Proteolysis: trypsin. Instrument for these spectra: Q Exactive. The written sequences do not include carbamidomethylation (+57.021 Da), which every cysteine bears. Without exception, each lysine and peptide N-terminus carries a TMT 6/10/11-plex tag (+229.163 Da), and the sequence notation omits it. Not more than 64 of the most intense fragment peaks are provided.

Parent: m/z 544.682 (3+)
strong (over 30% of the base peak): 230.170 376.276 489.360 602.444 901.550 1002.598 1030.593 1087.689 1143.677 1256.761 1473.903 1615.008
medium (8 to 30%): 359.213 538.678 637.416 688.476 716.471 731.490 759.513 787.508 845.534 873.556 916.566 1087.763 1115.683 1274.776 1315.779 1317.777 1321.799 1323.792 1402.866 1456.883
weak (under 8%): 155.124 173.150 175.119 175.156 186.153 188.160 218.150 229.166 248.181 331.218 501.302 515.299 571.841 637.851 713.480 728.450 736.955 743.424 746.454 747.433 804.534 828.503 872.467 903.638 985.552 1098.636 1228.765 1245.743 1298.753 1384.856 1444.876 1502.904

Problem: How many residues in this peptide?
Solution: Peptide length = 8 residues.

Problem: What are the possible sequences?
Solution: EKANELLK
Certainty: 99%

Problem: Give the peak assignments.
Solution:
230.17: tag ion
331.22: a1
359.21: b1
376.28: y1
489.36: y2
538.68: p-H2O+++
602.44: y3
637.42: y7++
688.48: a2
713.48: y4-H2O
716.47: b2
731.49: y4
759.51: a3
787.51: b3
828.50: y5-NH3
845.53: y5
873.56: a4
901.55: b4
916.57: y6
1002.60: a5
1030.59: b5
1115.68: a6
1143.68: b6
1228.77: a7
1256.76: b7

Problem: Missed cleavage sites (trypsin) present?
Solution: Yes; the enzyme missed 1, after K2.

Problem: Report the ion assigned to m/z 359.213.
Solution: m/z 359.213 represents b1, namely the first residue (E), charge 1+.

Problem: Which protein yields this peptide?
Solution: Fructose-bisphosphate aldolase class 1 (fda, P67472), residues 244 to 251.

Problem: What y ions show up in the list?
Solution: y1, y2, y3, y4, y5, y6 and y7.